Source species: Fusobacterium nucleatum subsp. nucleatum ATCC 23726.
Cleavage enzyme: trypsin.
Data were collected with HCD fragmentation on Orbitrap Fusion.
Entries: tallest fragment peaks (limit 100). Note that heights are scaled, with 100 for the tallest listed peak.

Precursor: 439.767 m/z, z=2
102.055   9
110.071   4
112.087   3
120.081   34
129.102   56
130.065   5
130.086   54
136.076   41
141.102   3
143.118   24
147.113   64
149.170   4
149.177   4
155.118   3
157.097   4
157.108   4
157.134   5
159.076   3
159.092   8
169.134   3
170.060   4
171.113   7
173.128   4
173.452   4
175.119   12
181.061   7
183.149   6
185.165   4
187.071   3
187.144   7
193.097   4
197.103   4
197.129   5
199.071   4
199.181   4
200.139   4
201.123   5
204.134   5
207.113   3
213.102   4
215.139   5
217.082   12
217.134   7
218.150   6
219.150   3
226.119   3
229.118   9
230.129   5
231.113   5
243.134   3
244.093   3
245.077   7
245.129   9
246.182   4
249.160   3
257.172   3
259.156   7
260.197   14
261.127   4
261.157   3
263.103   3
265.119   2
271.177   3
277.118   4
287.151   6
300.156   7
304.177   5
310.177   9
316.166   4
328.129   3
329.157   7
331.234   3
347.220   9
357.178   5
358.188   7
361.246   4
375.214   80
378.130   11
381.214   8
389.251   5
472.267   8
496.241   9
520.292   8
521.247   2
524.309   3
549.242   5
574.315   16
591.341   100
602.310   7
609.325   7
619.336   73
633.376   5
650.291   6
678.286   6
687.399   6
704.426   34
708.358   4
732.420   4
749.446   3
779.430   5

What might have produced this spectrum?
RFAPFIK
Chance of being right: 98%

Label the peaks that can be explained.
y1 (147.113) | y2 (260.197) | b2 (304.177) | b3 (375.214) | b4 (472.267) | b5 (619.336) | b6 (732.420) | y1-H2O (129.102) | y1-NH3 (130.086) | b2-NH3 (287.151) | b3-NH3 (358.188) | b5-NH3 (602.310) | a3 (347.220) | a5 (591.341) | a6 (704.426) | int. FAP (316.166) | R-NH3 immonium (112.087) | F immonium (120.081)
Likely co-fragmented peptide: VGIIDAYK [z=2] - b2 (157.097) | y2 (310.177) | y3 (381.214) | y4 (496.241) | y5 (609.325) | y7 (779.430)